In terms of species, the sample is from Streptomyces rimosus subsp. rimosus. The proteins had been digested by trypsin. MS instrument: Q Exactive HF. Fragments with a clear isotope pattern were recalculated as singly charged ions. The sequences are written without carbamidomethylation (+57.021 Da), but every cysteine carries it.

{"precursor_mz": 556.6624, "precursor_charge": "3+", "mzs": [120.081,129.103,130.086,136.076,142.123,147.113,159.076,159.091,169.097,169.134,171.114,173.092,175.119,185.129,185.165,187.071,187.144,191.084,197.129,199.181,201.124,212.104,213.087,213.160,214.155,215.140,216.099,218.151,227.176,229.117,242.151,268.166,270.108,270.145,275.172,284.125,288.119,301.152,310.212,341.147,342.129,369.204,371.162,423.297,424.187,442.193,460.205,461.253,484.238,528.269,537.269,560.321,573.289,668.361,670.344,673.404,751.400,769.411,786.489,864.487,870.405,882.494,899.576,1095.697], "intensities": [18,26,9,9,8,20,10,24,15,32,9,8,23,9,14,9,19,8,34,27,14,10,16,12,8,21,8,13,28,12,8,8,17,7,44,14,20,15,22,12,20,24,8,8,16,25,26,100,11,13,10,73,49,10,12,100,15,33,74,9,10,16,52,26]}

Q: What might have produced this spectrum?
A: ITGETAPVLLLVWGAK
Estimated confidence: 99%

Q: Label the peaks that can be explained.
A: 461.25 = y4, 673.40 = y6, 786.49 = y7, 560.32 = y5, 899.58 = y8, 573.29 = b6, 275.17 = y3, 197.13 = b2-H2O, 769.41 = b8, 227.18 = internal LL, 199.18 = internal LL-CO, 129.10 = y1-H2O, 1095.70 = y10, 159.09 = imm. W, 310.21 = internal PVL, 215.14 = b2, 147.11 = y1, 288.12 = internal TGE, 187.14 = a2, 270.11 = internal TGE-H2O, 882.49 = b9, 169.10 = internal AP, 751.40 = b8-H2O, 185.17 = internal VL-CO, 201.12 = y2-NH3, 218.15 = y2, 213.16 = internal VL, 670.34 = b7, 484.24 = b5-H2O, 159.08 = internal TG, 187.07 = internal GE, 864.49 = b9-H2O, 130.09 = y1-NH3, 423.30 = internal PVLL, 268.17 = internal APV, 173.09 = internal TA, 270.15 = internal TAP

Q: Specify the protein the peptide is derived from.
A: Phosphate transport system permease protein PstA (pstA, A0ABY3Z0I9), residues 280 to 295.

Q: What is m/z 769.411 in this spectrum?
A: m/z 769.411, ion b8, the first 8 residues (ITGETAPV), charge 1+.

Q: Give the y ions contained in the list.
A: y1, y2, y3, y4, y5, y6, y7, y8 and y10.

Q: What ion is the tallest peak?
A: The ion y4 gives the peak at m/z 461.253; it corresponds to the last 4 residues (WGAK), charge 1+.